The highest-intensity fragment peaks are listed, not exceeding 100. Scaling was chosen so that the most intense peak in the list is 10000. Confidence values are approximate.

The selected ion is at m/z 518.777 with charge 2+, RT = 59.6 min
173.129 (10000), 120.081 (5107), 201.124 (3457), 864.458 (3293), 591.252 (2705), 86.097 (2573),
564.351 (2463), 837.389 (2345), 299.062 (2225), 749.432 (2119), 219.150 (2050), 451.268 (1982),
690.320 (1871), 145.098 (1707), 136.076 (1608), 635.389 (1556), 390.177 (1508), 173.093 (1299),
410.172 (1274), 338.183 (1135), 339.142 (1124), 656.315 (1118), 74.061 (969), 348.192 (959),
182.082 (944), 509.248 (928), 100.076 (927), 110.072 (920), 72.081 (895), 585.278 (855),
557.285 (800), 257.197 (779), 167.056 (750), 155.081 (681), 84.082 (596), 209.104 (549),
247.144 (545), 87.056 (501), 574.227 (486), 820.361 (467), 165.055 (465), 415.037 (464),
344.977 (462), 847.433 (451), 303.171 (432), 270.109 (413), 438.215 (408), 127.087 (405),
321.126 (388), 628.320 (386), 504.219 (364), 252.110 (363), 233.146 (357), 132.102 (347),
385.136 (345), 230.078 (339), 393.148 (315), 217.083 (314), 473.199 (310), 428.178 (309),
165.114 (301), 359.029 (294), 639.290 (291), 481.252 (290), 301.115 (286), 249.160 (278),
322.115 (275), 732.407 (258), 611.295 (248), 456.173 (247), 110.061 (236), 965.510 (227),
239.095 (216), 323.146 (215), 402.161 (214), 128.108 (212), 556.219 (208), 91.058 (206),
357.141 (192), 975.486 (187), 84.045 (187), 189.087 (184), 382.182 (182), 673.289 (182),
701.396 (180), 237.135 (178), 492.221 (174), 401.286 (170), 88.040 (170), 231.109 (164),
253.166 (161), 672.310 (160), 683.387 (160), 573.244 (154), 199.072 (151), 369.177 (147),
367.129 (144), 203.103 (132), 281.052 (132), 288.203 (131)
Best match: ATDNALLRY (99%)
Mods: none
Monoisotopic mass: 1035.5349 Da
Explained intensity: 31%
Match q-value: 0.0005
Measured neutral mass: 1035.539 Da
Explained peaks: imm(T) 74.061, imm(L/I) 86.097, imm(N) 87.056, imm(D) 88.040, imm(Y) 136.076, a2+ 145.098, b2-H2O+ 155.081, b2+ 173.093, y1+ 182.082, b3-H2O+ 270.109, internal DNA 301.115, y2+ 338.183, b4-NH3+ 385.136, b4+ 402.161, y3+ 451.268, b5-NH3+ 456.173, b5+ 473.199, y4+ 564.351, y5+ 635.389, y6-NH3+ 732.407, y6+ 749.432, y7-NH3+ 847.433, y7+ 864.458, y8+ 965.510

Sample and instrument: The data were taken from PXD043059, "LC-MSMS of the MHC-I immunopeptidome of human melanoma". Organism of origin: Homo sapiens. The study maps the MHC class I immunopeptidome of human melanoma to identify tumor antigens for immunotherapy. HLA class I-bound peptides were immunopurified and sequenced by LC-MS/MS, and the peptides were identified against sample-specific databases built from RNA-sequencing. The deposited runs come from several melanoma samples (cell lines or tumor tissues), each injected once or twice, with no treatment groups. Sample details: extract: MHC class I immunoprecipitated peptides. Was there a digestion step? No, the peptides were measured without protease treatment. The instrument used was orbitrap.